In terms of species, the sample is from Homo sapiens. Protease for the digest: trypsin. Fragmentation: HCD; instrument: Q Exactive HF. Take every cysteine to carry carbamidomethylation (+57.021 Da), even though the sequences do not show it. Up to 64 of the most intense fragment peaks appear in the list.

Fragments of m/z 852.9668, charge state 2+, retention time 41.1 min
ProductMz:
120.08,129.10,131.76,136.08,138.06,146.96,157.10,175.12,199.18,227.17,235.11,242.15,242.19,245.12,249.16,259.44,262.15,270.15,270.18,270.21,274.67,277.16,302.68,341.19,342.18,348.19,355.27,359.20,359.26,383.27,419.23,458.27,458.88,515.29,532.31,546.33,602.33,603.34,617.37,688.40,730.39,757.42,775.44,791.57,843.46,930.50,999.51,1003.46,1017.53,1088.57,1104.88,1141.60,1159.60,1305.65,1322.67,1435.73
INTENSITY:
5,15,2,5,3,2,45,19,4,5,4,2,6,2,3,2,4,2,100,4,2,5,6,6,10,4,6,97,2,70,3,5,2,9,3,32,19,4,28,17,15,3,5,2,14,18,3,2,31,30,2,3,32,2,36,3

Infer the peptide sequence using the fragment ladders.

A neutral mass of 1703.919 Da follows from the precursor at m/z 852.9668 with charge 2+.

From the C-terminus, the y series, with water plus one proton (19.018) as its origin:
y1 175.12: +156.10 = R
y2 262.15: +87.03 = S
y3 359.20: +97.05 = P
y4 458.27: +99.07 = V
y5 515.29: +57.02 = G
y6 602.33: +87.04 = S
y7 730.39: +128.06 = Q
y8 843.46: +113.07 = L/I
y9 930.50: +87.04 = S
y10 1017.53: +87.03 = S
y11 1088.57: +71.04 = A
y12 1159.60: +71.03 = A
y13 1322.67: +163.07 = Y
Last y -> MH+ (whole peptide): 382.26 = a gap of unknown composition

b ladder, starting at 1.007 for a proton, read from the N-terminus:
b 157.10: +156.09 = a gap, perhaps R, or G + V
b 270.18: +113.08 = L/I
b 383.27: +113.09 = L/I
b 546.33: +163.06 = Y
b 617.37: +71.04 = A
b 688.40: +71.03 = A
b 775.44: +87.04 = S

Together the steps give (156.09 Da)LLYAASSLQSGVPSR, with each open stretch written as its mass. L = Leu or Ile.

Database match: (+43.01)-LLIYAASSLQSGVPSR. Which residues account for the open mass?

156.09 Da is (+43.01)-L, whose residues add up to 156.090.
Its calculated mass is 1703.921 Da, and the precursor gives 1703.919.

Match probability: 90%
Fragment matches: 175.12 y1; 262.15 y2; 359.20 y3; 458.27 y4; 515.29 y5; 602.33 y6; 730.39 y7; 843.46 y8; 930.50 y9; 1017.53 y10; 1088.57 y11; 1159.60 y12; 1322.67 y13; 157.10 b1; 270.18 b2; 383.27 b3; 546.33 b4; 617.37 b5; 688.40 b6; 775.44 b7; 245.12 y2-NH3; 341.19 y3-H2O; 342.18 y3-NH3; 999.51 y10-H2O; 1141.60 y12-H2O; 1305.65 y13-NH3; 757.42 b7-H2O; 129.10 a1; 242.19 a2; 355.27 a3; 199.18 int(LI-CO); 227.17 int(LI); 235.11 int(YA); 242.15 int(LQ); 249.16 int(IY-CO); 277.16 int(IY); 348.19 int(IYA); 136.08 Y immonium